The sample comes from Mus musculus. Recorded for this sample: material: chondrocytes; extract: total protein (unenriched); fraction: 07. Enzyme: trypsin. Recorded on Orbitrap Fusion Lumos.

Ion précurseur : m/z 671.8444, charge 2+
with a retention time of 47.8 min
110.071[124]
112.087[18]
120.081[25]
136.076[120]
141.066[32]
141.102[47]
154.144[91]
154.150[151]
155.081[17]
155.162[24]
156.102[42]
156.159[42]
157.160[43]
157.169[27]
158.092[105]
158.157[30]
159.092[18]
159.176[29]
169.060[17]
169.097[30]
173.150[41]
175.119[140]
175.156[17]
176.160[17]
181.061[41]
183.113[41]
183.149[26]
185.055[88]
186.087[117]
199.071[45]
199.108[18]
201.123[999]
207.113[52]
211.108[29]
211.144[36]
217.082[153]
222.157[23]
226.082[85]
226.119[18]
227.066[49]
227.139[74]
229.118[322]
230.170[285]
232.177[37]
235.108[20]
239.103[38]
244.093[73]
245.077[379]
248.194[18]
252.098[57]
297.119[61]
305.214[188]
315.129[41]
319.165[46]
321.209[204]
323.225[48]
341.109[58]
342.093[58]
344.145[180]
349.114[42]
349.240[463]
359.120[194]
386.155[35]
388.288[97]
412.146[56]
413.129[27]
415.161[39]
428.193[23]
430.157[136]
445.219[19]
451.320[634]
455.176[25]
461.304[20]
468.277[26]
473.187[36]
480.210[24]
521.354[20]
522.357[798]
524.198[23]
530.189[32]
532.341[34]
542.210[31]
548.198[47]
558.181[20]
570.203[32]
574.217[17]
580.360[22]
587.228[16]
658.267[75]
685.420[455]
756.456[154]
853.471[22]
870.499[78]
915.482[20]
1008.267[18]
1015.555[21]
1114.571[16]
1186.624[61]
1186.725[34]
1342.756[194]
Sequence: DIDENAYAK[+304.2071]
P(correct): 0.99
Share of listed intensity explained: 61%; Bonds covered: 7 of 8; Source protein: 26S proteasome non-ATPase regulatory subunit 2 (Psmd2, Q8VDM4); Location: 220-228; Species: Mus musculus
Ion assignments: 451.320 -> y1 | 522.357 -> y2 | 685.420 -> y3 | 756.456 -> y4 | 870.499 -> y5 | 1114.571 -> y7 | 229.118 -> b2 | 344.145 -> b3 | 473.187 -> b4 | 587.228 -> b5 | 658.267 -> b6 | 853.471 -> y5-NH3 | 211.108 -> b2-H2O | 455.176 -> b4-H2O | 570.203 -> b5-NH3 | 201.123 -> a2 | 158.092 -> internal-NA-CO | 186.087 -> internal-NA | 207.113 -> internal-AY-CO | 217.082 -> internal-DE-CO | 226.082 -> internal-EN-H2O | 227.066 -> internal-DE-H2O | 235.108 -> internal-AY | 244.093 -> internal-EN | 245.077 -> internal-DE | 297.119 -> internal-ENA-H2O | 315.129 -> internal-ENA | 341.109 -> internal-DEN-H2O | 359.120 -> internal-DEN | 430.157 -> internal-DENA | 136.076 -> imm Y | 305.214 -> cleaved tag